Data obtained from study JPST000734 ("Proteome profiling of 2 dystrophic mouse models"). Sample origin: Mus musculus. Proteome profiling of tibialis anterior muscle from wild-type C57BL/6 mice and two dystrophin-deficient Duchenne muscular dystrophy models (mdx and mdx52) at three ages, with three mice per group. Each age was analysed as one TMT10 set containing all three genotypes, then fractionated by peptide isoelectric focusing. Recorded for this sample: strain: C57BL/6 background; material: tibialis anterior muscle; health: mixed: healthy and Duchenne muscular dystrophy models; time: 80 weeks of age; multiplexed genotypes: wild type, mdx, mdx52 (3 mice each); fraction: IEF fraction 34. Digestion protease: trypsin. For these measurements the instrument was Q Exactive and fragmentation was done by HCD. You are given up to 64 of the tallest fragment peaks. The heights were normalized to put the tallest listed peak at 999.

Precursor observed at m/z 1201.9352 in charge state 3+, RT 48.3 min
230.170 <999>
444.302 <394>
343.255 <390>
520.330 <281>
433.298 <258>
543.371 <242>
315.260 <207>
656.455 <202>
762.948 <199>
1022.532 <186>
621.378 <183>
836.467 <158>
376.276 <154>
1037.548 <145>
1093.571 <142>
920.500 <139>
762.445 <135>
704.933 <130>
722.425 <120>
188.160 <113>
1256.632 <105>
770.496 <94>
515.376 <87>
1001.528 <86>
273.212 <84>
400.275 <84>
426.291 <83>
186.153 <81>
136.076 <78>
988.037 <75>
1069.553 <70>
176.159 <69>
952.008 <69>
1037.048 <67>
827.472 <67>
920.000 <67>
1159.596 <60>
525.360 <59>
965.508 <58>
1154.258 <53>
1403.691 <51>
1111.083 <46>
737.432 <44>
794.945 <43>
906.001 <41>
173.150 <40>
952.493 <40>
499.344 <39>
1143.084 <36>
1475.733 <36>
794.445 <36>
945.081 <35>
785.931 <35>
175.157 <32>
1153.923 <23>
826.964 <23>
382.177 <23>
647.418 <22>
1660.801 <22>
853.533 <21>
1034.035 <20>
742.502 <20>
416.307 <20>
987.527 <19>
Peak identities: 230.17 = tag ion, 444.30 = b2, 343.26 = b1, 520.33 = y3, 433.30 = y2, 543.37 = b3, 315.26 = a1, 656.46 = b4, 1022.53 = y8, 621.38 = y4, 836.47 = y6, 376.28 = y1, 1093.57 = y9, 722.43 = y5, 1256.63 = y10, 770.50 = b5, 515.38 = a3, 426.29 = b2-H2O, 136.08 = immonium Y, 525.36 = b3-H2O, 965.51 = y7, 1403.69 = y11, 382.18 = internal YAF, 853.53 = b6-CH4SO, 742.50 = a5, 416.31 = a2
Candidate: (tmt)-LTVLNM(ox)M(ox)K(tmt)DDEGEYAFYAGENTTSGK(tmt)
Certainty: 99%
Modifications: a TMT 6/10/11-plex tag on the N-terminus, oxidation on M6, oxidation on M7, a TMT 6/10/11-plex tag on K8 and a TMT 6/10/11-plex tag on K26
Error: +3.0 ppm
Explained intensity: 66%
Cleavages seen: 16 of 25
Protein match: Titin (Ttn, A2ASS6)
Position in protein: 2595-2620
Species: Mus musculus